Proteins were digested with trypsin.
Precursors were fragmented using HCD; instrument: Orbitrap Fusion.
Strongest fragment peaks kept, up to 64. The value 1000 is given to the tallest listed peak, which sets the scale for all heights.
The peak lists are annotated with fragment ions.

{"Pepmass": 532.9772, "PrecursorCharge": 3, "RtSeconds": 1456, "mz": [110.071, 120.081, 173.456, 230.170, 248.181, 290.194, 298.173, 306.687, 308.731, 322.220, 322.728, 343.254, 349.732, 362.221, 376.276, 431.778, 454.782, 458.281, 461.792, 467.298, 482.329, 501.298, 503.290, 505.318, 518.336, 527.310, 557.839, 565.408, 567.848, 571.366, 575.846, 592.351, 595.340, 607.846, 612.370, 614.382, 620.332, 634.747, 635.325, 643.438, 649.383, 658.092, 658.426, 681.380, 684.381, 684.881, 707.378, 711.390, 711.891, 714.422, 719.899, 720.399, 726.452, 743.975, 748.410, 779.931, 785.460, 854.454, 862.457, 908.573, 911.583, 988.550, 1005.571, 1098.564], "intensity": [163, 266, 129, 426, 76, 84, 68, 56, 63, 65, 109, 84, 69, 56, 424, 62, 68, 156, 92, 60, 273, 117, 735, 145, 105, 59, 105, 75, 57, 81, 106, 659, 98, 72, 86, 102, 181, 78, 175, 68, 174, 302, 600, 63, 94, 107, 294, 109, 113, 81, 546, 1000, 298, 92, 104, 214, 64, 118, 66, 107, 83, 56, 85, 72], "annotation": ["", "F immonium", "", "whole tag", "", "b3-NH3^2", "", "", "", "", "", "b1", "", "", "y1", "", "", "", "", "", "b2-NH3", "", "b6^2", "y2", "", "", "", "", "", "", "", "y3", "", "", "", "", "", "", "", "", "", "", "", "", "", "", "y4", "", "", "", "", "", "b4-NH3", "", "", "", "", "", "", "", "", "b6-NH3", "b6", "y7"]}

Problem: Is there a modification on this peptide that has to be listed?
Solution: Affirmative: a TMT 6/10/11-plex tag on the N-terminus and a TMT 6/10/11-plex tag on K9.

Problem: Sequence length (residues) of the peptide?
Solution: Residue count: 9.

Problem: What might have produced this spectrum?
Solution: [TMT6plex]-IRPFFDSEK[TMT6plex]
Confidence: almost certain

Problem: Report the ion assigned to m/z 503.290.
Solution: The annotation at m/z 503.290 is b6^2, which stands for the first 6 residues (IRPFFD), charge 2+.

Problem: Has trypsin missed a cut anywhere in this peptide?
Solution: None.